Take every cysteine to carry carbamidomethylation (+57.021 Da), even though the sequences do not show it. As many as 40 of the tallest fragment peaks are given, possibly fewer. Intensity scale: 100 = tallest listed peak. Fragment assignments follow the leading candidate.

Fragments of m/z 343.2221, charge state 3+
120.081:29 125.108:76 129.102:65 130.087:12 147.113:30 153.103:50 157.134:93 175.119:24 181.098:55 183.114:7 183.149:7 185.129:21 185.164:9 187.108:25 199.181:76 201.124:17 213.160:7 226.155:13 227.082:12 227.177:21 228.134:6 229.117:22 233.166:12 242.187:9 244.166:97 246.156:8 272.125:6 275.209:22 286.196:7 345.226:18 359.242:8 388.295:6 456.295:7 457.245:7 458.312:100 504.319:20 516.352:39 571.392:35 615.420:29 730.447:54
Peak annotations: y1 +K at 147.11; y2 +K at 275.21; y3 +I at 388.30; y5 +GA at 516.35; y6 +V at 615.42; y7 +D at 730.45; b2 +AL at 185.13; y1-H2O at 129.10; y1-NH3 at 130.09; a2 at 157.13; int(VGA) at 228.13; int(DVG) at 272.13
Peptide: ALIDVGAIKK
Assignment confidence: 99%
Calculated monoisotopic mass: 1026.6437 Da
Precursor mass error: +0.7 ppm
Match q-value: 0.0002
Protein: Neurochondrin-like protein (A0A8R1WEC6)
Location: 143-152
Taxon: Bombyx mori
Observed mass: 1026.644 Da
Residues whose order the peaks leave open: A1-L2, G6-A7

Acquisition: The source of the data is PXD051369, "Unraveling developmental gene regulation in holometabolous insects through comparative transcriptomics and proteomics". The sample analysed here came from Bombyx mori. Recorded for this sample: material: whole animal; time: pupa, day 3 post-pupation; stage: pupa. The sample was digested using trypsin. The spectra come from Orbitrap Exploris 480, and fragmentation was by HCD.